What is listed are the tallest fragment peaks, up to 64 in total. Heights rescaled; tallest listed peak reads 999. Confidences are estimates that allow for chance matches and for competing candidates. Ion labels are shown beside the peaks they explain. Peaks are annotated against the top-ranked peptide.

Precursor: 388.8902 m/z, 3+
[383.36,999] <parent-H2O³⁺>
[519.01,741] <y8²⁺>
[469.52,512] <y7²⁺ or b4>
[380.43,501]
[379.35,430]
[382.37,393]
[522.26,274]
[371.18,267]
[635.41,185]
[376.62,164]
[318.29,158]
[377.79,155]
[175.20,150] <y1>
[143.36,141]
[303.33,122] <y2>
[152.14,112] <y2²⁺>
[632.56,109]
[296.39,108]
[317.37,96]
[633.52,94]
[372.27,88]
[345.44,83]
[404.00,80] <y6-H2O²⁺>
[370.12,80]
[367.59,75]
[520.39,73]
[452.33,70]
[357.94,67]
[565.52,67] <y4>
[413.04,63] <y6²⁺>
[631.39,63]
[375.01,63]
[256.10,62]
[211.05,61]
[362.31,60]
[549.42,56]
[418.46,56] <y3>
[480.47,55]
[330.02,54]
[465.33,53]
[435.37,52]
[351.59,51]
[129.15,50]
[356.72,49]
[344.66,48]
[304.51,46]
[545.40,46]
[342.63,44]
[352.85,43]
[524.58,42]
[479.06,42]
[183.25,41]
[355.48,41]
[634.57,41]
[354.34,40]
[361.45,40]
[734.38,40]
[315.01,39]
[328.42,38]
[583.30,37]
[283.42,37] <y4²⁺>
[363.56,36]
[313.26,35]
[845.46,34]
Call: KVLQMFDKR [99%]
Mods: none; Calculated monoisotopic mass: 1163.6485 Da; Intensity explained: 36%; Bond coverage: 6 of 8; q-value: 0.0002; Order taken from the database: V2-L3, Q4-M5

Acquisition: Species in the dataset: Bathymodiolus thermophilus and Bathymodiolus azoricus. Sample details: material: gill tissue. Digestion of the proteins employed trypsin. Expect fragment mass errors of up to 0.5 m/z.